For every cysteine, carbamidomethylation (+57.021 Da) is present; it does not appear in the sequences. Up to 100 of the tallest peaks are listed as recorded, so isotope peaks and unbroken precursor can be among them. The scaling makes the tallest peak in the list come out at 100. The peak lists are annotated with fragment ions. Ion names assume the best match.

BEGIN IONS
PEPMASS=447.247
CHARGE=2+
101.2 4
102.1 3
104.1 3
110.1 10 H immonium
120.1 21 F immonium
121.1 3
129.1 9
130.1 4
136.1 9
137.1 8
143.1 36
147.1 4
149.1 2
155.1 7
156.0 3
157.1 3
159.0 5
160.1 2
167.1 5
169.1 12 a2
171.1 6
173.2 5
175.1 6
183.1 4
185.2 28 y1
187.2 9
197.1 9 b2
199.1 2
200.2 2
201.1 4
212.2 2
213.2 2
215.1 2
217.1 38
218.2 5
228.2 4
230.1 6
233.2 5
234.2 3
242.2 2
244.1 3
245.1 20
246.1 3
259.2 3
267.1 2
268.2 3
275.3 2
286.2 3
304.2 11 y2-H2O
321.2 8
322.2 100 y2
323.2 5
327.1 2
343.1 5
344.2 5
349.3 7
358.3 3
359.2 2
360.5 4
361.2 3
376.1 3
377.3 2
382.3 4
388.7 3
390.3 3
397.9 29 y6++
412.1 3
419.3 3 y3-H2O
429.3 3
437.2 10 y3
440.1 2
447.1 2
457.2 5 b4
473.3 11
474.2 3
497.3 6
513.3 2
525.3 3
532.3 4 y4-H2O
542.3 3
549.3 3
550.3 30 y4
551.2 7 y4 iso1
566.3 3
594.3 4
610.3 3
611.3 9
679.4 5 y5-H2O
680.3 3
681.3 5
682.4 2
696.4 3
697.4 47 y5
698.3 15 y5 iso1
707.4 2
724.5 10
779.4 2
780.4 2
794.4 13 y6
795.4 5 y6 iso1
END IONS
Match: VPFLDHR[Label:13C(6)15N(4)] [0.99]
Formula: C35[13C]6H62N8[15N]4O10 | Calculated monoisotopic mass: 892.4795 Da | Share of listed intensity explained: 47% | Protein match: Asparagine synthetase [glutamine-hydrolyzing] (ASNS, P08243) | Residues: 418-424 | Species: Homo sapiens | Precursor neutral mass: 892.479 Da | Order not shown by the fragments: none

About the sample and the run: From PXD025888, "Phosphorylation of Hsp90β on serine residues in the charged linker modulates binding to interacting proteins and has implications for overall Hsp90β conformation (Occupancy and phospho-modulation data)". The sample was prepared from Homo sapiens. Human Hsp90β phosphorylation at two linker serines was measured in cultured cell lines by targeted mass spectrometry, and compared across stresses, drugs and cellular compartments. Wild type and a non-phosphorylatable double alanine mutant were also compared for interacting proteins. The instrument was Orbitrap Fusion. The fragment scans are low resolution (about ±0.5 m/z).